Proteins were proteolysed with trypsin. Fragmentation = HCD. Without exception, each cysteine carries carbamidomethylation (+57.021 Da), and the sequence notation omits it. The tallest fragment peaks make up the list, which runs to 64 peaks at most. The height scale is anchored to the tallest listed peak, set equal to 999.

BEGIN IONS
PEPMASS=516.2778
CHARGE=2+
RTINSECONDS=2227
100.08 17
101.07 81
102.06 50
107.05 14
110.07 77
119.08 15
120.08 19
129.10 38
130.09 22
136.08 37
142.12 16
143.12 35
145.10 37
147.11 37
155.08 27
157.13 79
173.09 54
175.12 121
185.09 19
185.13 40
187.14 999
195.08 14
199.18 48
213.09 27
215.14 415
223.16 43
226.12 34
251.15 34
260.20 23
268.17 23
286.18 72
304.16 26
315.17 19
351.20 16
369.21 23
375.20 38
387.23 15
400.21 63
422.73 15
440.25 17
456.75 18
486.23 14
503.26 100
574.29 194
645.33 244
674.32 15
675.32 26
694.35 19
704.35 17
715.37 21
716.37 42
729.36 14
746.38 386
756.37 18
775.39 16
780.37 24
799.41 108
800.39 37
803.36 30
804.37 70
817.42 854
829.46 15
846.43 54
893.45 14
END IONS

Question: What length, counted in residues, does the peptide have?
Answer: Residues: 10.

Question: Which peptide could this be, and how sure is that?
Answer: TLATAAQAER
Certainty: secure

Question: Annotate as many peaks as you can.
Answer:
a2	187.14
y8	817.42
b2	215.14
y7	746.38
y6	645.33
y5	574.29
y1	175.12
y8-H2O	799.41
y4	503.26
immonium Q	101.07
int. LA-CO	157.13
b3	286.18
y8-H2O(2+)	400.21
int. AT	173.09
immonium E	102.06
int. LA	185.13
y3	375.20
y8-NH3	800.39
int. AT-CO	145.10
int. AT-H2O	155.08
y2	304.16
b3-H2O	268.17
b4-H2O	369.21
int. ATAA	315.17
y9-H2O(2+)	456.75
b5-H2O	440.25
b4	387.23
y7-NH3	729.36
y4-NH3	486.23

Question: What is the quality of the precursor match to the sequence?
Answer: The m/z should be 516.2776 in theory, so the error is +0.3 ppm.